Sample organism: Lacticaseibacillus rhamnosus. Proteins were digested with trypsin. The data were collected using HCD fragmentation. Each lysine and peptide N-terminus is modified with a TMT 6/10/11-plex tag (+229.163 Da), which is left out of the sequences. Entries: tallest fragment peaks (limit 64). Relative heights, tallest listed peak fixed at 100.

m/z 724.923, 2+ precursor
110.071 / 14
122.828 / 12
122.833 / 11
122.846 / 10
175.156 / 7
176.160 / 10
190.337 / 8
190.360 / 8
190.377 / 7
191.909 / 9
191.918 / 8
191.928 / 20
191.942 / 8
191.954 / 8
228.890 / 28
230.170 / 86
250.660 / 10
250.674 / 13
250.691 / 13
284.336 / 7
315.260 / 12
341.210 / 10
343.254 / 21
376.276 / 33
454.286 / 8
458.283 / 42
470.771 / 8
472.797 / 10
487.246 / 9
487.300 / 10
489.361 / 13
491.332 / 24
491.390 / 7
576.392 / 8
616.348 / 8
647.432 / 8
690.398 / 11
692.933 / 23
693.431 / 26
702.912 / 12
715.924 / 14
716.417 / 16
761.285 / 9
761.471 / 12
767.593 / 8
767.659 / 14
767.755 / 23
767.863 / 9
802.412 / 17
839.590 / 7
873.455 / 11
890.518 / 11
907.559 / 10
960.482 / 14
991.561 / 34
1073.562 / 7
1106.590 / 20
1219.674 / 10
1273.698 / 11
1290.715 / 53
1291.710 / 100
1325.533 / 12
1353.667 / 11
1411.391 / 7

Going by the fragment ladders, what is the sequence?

With m/z 724.923 and charge 2+, the precursor has a neutral mass of 1447.831 Da.

Start at 19.018 (water plus a proton) and follow the y series from the C-terminus:
y1 376.276: +357.258 = K(+229.16)
y2 489.361: +113.085 = L/I
y3 576.392: +87.031 = S
y4 647.432: +71.040 = A
y 890.518: +243.086 = a gap, perhaps D + Q, or E + N, or G + W
y 991.561: +101.043 = T
y 1106.590: +115.029 = D
From the last y ion to the whole peptide (MH+): 342.25 = L/I with the terminal +229.16

Reading the b ions from the N-terminus, with a proton (1.007) as the start:
b1 343.254: +342.247 = L/I with the terminal +229.16
b2 458.283: +115.029 = D
b4 616.348: +158.065 = a gap, perhaps A + S, or G + T
b 802.412: +186.064 = a gap, perhaps W, or A + D, or E + G
b 873.455: +71.043 = A
b 960.482: +87.027 = S
b 1073.562: +113.080 = L/I
MH+ - H2O - last b ion: 357.27 = K(+229.16)

b 616.348 plus y 890.518 differs from the neutral mass plus two protons by 57.02 = G

That gives LDTG{186.064}ASLK; these steps do not settle the rest. L is written for L/I.

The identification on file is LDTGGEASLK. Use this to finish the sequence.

GE weighs 186.064, for the gap of 186.064.
Peptide mass: 1447.829 Da (calculated).

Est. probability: 99%
Explained peaks: {"y1": 376.276, "y2": 489.361, "y3": 576.392, "y4": 647.432, "y7": 890.518, "y8": 991.561, "y9": 1106.590, "b1": 343.254, "b2": 458.283, "b4": 616.348, "b6": 802.412, "b7": 873.455, "b8": 960.482, "b9": 1073.562, "a1": 315.260, "precursor-18^2": 715.924, "precursor-17^2": 716.417, "whole tag": 230.170}